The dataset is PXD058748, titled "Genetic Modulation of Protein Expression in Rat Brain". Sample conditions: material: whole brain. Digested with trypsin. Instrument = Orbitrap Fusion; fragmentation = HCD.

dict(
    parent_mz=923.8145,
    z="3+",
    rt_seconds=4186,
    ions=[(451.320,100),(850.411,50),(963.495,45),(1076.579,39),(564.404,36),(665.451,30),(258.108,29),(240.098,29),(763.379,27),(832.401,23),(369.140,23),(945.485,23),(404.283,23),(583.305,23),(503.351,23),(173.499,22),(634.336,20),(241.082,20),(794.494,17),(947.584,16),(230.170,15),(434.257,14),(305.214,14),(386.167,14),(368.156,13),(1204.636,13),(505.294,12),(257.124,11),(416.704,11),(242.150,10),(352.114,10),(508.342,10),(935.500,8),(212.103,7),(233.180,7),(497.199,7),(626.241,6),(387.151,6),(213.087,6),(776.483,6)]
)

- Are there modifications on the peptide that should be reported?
  Yes. What should be reported: a TMTpro tag on the N-terminus and a TMTpro tag on K18.

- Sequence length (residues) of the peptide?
  Its length is 18 residues.

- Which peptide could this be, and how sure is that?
  [TMTpro]-EAEESLLQQEQEQEETLK[TMTpro]
Confidence in the match: 99%

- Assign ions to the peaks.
  451.320 [y1] | 564.404 [y2] | 665.451 [y3] | 794.494 [y4] | 434.257 [b1] | 505.294 [b2] | 634.336 [b3] | 763.379 [b4] | 850.411 [b5] | 963.495 [b6] | 1076.579 [b7] | 1204.636 [b8] | 776.483 [y4-18] | 832.401 [b5-18] | 945.485 [b6-18] | 935.500 [a6] | 240.098 [QE-18 internal] | 242.150 [LQ internal] | 257.124 [QQ internal] | 258.108 [QE internal] | 368.156 [QQE-18 internal] | 369.140 [EQE-18 internal] | 386.167 [QQE internal] | 387.151 [EQE internal] | 305.214 [whole tag]

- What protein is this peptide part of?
  GRIP1-associated protein 1 (Gripap1, Q9JHZ4), residues 527 to 544.

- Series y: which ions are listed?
  y1, y2, y3 and y4.

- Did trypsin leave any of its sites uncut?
  No missed sites.